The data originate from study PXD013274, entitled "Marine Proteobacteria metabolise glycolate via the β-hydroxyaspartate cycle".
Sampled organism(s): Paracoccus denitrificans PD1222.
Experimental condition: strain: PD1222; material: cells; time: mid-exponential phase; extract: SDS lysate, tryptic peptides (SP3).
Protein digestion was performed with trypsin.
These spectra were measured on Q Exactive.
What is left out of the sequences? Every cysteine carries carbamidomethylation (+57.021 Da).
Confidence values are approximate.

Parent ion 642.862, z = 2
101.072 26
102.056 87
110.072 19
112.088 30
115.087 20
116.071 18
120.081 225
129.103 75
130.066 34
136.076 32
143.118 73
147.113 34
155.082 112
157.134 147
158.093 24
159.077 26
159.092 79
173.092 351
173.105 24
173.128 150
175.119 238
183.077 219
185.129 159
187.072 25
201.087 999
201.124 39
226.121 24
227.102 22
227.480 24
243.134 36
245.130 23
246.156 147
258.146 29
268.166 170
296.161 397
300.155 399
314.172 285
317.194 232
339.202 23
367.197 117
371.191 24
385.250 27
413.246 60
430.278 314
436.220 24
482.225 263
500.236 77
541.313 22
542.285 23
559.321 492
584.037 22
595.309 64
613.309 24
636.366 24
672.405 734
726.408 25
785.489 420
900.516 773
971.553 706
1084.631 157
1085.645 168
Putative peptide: EALADLLELAAR (confidence 99%)
Mods: none
Theoretical neutral mass: 1283.7085 Da
Bond coverage: 10 of 11
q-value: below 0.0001
Source protein: Putative NAD(P)H nitroreductase (Pden_2175, A1B423)
Residues: 31-42
Protein's organism: Paracoccus denitrificans
Measured neutral mass: 1283.709 Da
Order not fixed by the main ion series: E1-A2
Fragment annotation: 175.119 y1, 246.156 y2, 317.194 y3, 430.278 y4, 559.321 y5, 672.405 y6, 785.489 y7, 900.516 y8, 971.553 y9, 1084.631 y10, 201.087 b2, 314.172 b3, 500.236 b5, 726.408 b7, 158.093 y1-NH3, 541.313 y5-H2O, 183.077 b2-H2O, 296.161 b3-H2O, 367.197 b4-H2O, 482.225 b5-H2O, 595.309 b6-H2O, 102.056 a1, 173.092 a2, 157.134 AL-CO internal, 159.077 AD-CO internal, 185.129 AL internal, 187.072 AD internal, 243.134 LE internal, 300.155 LAD internal, 371.191 ALAD internal, 112.088 immonium R-NH3